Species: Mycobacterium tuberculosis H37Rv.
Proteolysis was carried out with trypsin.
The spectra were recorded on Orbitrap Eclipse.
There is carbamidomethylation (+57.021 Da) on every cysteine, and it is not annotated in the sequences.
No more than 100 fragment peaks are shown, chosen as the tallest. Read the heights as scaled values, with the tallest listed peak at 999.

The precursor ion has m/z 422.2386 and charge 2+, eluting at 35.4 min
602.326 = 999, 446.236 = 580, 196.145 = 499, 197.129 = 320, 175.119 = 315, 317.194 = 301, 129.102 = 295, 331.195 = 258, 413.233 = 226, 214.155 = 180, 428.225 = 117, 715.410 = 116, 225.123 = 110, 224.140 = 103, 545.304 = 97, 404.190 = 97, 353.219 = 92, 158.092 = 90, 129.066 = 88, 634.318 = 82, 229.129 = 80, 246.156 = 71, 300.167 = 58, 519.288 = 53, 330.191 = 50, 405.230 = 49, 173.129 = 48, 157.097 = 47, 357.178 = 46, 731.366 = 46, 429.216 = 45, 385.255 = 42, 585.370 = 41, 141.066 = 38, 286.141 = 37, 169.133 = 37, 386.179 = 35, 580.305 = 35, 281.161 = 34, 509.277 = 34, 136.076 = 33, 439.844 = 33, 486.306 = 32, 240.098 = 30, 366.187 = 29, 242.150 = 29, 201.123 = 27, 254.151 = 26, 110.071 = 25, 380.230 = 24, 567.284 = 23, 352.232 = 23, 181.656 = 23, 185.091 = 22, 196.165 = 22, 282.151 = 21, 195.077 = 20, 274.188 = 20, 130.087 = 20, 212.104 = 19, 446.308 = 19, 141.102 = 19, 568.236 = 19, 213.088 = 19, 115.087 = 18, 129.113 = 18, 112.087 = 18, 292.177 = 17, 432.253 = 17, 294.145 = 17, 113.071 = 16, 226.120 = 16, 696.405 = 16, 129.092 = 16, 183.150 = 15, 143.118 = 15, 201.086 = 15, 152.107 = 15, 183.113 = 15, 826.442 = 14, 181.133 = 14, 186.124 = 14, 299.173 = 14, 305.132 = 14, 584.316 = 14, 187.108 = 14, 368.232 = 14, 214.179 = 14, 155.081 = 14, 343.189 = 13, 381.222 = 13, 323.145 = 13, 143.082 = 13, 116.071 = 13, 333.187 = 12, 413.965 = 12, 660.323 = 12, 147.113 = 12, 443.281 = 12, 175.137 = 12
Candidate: QLGVEAAR [near certain, 99%]
Mods: none | Theoretical neutral mass: 842.4610 Da | Matched intensity: 59% | Backbone bonds with an ion: 7 of 7 | Protein match: Low molecular weight protein-tyrosine phosphatase A (ptpA, P9WIA1) | Location: 99-106 | Species: Mycobacterium tuberculosis | Order not shown by the fragments: none
Peak identities:
y1	175.119
y2	246.156
y3	317.194
y4	446.236
y5	545.304
y6	602.326
y7	715.410
b2	242.150
b3	299.173
y1-17	158.092
y2-17	229.129
y3-17	300.167
y4-18	428.225
y6-18	584.316
b2-18	224.140
b2-17	225.123
b3-18	281.161
b4-18	380.230
b5-18	509.277
b6-18	580.305
a2	214.155
parent-18(2+)	413.233
internal-AA-28	115.087
internal-GV-28	129.102
internal-AA	143.082
internal-GV	157.097
internal-EA	201.086
internal-GVE	286.141
internal-GVEA	357.178
R-17 immonium	112.087
R immonium	129.113